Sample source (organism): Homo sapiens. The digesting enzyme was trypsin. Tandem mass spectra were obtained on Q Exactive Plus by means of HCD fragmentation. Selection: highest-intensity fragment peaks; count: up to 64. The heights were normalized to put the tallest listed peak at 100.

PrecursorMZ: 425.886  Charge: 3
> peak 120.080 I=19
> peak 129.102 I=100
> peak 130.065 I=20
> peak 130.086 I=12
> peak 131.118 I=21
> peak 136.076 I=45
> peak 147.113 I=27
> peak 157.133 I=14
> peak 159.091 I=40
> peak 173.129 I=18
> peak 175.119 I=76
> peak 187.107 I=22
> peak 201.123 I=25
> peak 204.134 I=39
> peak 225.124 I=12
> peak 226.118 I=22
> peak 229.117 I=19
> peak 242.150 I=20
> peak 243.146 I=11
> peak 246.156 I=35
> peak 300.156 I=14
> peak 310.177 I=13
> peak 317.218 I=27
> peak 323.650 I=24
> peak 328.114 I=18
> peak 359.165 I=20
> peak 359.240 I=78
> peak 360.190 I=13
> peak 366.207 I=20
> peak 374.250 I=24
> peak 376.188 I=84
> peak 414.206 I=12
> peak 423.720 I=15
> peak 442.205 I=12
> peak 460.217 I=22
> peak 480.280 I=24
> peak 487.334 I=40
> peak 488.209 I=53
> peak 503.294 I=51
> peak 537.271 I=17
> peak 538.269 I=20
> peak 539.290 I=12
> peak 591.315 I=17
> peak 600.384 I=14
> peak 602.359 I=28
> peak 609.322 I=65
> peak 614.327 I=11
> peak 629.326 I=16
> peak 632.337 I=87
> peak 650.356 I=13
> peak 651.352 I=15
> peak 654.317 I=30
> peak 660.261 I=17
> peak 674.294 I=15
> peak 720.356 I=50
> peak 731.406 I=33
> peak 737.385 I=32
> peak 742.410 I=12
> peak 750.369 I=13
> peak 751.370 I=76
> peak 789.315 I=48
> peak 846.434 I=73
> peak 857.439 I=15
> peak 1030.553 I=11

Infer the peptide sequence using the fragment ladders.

The neutral mass calculated from the precursor m/z 425.886 and charge 3+ is 1274.636 Da.

Reading from the C-terminal end, the y series starts at water plus a proton (19.018):
y1 175.119: +156.101 = R
y2 246.156: +71.037 = A
y3 359.240: +113.084 = L/I
y4 487.334: +128.094 = K
y5 602.359: +115.025 = D
From the final y ion to the whole peptide (MH+): 673.28 = a stretch of undetermined residues

Here is the b series, read from the N-terminus and starting from a proton (1.007):
b 359.165: +358.158 = a stretch of undetermined residues
b 488.209: +129.044 = E
b 674.294: +186.085 = W
b 789.315: +115.021 = D

What the steps support is [358.158 Da]EWDKLAR; they leave the rest open. Read L as L or I.

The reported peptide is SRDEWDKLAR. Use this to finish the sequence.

- SRD: calculated 358.160, observed 358.158
Calculated mass 1274.637 Da; observed 1274.636 Da.

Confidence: very strong, 99%
Fragment assignments: 159.091 = W immonium; 175.119 = y1; 246.156 = y2; 359.165 = b3; 359.240 = y3; 460.217 = a4; 487.334 = y4; 488.209 = b4; 602.359 = y5; 674.294 = b5; 789.315 = b6